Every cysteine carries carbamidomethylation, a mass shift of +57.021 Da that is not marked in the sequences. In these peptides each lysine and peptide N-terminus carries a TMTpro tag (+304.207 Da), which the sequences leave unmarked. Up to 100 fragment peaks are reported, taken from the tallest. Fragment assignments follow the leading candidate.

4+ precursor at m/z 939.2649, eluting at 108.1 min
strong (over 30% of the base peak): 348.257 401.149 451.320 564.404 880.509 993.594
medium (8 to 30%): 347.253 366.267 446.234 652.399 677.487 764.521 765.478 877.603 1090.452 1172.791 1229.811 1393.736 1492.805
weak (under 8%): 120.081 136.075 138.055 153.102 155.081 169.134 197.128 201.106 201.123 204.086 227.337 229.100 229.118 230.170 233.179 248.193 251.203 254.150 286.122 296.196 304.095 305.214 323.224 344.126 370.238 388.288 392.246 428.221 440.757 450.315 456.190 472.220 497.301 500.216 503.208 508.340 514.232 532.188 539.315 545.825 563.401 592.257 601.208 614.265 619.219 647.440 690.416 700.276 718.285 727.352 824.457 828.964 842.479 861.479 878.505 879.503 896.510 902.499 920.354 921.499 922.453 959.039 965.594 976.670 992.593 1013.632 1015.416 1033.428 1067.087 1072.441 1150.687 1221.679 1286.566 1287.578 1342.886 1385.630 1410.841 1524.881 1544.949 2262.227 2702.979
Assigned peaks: y1 = 451.320, y2 = 564.404, y3 = 677.487, y4 = 764.521, y5 = 877.603, y6 = 976.670, y8 = 1172.791, y9 = 1229.811, y10 = 1342.886, y12 = 1544.949, y19 = 2262.227, b1 = 392.246, b2 = 539.315, b3 = 652.399, b4 = 765.478, b5 = 880.509, b6 = 993.594, b8 = 1221.679, b10 = 1393.736, b11 = 1492.805, a6 = 965.594, internal GP = 155.081, internal VP-28 = 169.134, internal VP = 197.128, internal PM-28 = 201.106, internal LS = 201.123, internal PM = 229.100, internal LD = 229.118, internal GPV = 254.150, internal PMG = 286.122, internal PVV = 296.196, internal MGD = 304.095, internal PMD = 344.126, internal PMGD = 401.149, internal PMGDV = 500.216, internal PMDGM = 532.188, internal PMDGMS = 619.219, imm F = 120.081, whole tag = 305.214
Peptide candidates: {"SFLLDLPMGDVPMDGMSVSDLGPVVLSLLK": 0.99}
Chemical formula: C157[13C]14H283N33[15N]4O49S3
Calculated mass: 3753.0304 Da
Mass error: +0.0 ppm
Cleavages seen: 19 of 29
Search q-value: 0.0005
Stretches of unproven order: P7-M8, G9-D10, P12-V18, S19-D20, P23-V24

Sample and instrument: The biological material was derived from Rattus norvegicus. Digestion protease: trypsin. Acquisition was done on Q Exactive HF.